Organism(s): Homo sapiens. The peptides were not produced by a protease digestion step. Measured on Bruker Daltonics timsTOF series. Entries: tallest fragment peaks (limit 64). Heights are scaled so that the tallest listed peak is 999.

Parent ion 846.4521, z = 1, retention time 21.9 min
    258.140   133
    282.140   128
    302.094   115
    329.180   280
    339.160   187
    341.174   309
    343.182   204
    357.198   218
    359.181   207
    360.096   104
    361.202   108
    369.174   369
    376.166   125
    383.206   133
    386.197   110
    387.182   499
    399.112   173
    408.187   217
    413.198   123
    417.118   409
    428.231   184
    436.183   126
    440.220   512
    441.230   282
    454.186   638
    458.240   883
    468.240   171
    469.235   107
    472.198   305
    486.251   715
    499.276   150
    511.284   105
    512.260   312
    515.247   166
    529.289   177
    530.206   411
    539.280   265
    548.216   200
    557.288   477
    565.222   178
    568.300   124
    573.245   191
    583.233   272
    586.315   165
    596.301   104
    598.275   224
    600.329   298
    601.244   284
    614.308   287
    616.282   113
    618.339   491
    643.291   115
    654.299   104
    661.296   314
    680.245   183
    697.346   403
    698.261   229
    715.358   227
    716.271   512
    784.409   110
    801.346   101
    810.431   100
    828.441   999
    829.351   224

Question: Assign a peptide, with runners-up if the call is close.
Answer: EKEVAGTL
Confidence: 85%
Close rivals: n/a

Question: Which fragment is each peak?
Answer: y4 = 361.202 | b2 = 258.140 | b3 = 387.182 | b4 = 486.251 | b5 = 557.288 | b6 = 614.308 | b7 = 715.358 | b4-H2O = 468.240 | b4-NH3 = 469.235 | b5-H2O = 539.280 | b6-H2O = 596.301 | b7-H2O = 697.346 | a3 = 359.181 | a5 = 529.289 | a6 = 586.315 | precursor-H2O = 828.441 | internal VAGT = 329.180

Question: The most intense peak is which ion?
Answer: The peak at m/z 828.441 is precursor-H2O: the whole peptide after loss of water.

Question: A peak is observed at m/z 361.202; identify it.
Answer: m/z 361.202 is y4: the last 4 residues (AGTL), charge 1+.

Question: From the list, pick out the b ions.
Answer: b2, b3, b4, b5, b6 and b7.

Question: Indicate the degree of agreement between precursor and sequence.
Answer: The calculated m/z equals 846.4567; accordingly, the error equals -5.5 ppm.